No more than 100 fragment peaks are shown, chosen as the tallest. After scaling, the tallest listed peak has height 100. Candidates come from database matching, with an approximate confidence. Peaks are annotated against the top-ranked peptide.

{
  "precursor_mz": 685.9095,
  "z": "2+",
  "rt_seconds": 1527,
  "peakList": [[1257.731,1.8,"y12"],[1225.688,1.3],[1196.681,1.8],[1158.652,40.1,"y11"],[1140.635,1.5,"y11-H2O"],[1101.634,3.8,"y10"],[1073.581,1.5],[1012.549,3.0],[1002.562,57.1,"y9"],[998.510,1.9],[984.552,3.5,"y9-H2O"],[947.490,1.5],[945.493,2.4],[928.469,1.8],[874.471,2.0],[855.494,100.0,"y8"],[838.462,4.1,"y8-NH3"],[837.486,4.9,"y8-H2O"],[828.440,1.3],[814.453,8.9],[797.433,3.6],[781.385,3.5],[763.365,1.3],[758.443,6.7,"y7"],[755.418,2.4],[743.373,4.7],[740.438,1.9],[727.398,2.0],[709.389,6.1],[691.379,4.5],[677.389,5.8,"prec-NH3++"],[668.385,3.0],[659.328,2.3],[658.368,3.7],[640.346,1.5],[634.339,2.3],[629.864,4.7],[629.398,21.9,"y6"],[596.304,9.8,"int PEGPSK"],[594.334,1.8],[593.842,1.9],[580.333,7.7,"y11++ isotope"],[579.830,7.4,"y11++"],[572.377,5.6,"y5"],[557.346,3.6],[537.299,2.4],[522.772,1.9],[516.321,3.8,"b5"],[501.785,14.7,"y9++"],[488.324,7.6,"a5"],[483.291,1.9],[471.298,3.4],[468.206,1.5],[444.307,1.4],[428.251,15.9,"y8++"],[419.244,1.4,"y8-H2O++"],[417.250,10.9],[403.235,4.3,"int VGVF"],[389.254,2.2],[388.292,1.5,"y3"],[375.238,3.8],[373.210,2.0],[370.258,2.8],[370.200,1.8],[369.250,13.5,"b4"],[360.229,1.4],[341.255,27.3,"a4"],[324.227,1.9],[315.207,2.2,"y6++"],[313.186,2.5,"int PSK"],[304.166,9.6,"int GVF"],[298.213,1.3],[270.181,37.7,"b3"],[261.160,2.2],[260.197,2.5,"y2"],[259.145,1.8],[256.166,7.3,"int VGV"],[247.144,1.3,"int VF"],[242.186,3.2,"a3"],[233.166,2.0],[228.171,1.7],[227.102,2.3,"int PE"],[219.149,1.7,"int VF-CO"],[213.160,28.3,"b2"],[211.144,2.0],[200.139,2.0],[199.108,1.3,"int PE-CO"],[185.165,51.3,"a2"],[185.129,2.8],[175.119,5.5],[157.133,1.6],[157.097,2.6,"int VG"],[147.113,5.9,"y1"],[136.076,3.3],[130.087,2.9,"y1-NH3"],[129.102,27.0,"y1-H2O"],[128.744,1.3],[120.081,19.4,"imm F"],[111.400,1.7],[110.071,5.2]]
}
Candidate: LVGVFPEGPSKLK [99%]
PTMs: none
Formula: C65H107N15O17
Calculated mass: 1369.7969 Da
Precursor mass error: +5.5 ppm
Explained intensity: 79%
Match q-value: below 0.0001
From protein: HNH Cas9-type domain-containing protein (Amuc_2010, B2UP49)
Residues: 963-975
Protein's organism: Akkermansia muciniphila
Stretches of unproven order: P9-S10

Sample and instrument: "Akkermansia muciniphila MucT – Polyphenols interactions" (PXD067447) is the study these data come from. The sample was prepared from Akkermansia muciniphila ATCC BAA-835. Sample conditions: strain: MucT (ATCC BAA-835); material: cells; medium: basal medium; treatment: vehicle control; time: 21 h. Protein digestion was performed with trypsin. Which instrument and fragmentation? Orbitrap Exploris 480 and HCD.